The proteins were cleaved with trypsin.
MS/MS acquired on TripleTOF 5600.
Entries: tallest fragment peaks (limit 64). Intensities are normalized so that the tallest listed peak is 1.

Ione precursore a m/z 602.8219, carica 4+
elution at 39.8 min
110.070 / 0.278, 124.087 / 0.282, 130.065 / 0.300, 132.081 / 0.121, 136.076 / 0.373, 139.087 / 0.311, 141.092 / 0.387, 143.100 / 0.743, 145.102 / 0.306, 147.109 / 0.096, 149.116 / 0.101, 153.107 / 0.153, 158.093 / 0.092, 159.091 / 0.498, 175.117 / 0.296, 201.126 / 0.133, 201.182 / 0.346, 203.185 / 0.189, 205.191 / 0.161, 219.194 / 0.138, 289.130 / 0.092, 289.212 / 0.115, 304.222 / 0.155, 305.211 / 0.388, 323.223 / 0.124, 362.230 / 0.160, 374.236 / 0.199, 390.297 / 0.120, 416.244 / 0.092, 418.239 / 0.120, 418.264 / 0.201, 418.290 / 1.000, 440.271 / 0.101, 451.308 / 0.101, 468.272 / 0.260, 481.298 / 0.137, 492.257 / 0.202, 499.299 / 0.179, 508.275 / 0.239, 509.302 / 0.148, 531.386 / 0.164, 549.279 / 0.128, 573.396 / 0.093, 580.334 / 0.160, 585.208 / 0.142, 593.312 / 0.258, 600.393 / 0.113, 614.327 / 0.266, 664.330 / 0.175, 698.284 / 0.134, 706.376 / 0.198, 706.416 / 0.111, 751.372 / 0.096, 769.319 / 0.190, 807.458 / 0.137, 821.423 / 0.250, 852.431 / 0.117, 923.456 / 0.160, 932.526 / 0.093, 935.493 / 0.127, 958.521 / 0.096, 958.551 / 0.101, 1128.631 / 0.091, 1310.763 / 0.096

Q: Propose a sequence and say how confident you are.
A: (itraq8)-ILSSDDYGK(itraq8)DLTSVMR, fairly confident

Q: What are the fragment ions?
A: immonium Y = 136.076, y1-NH3 = 158.093, y1 = 175.117, y2-NH3 = 289.130, whole tag = 305.211, a1 = 390.297, b1 = 418.290, y4 = 492.257, b2 = 531.386, y5 = 593.312, b3-H2O = 600.393, y15^3 = 664.330, y7 = 821.423, y12^2 = 852.431, b6 = 935.493, y9 = 1310.763

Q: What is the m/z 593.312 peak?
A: m/z 593.312 represents y5, namely the last 5 residues (TSVMR), charge 1+.

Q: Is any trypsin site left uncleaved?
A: Missed cleavage count: 1; located after K9.

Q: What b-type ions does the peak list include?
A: b1, b2 and b6.

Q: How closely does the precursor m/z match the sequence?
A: Computed m/z 602.8292, giving -12.2 ppm error.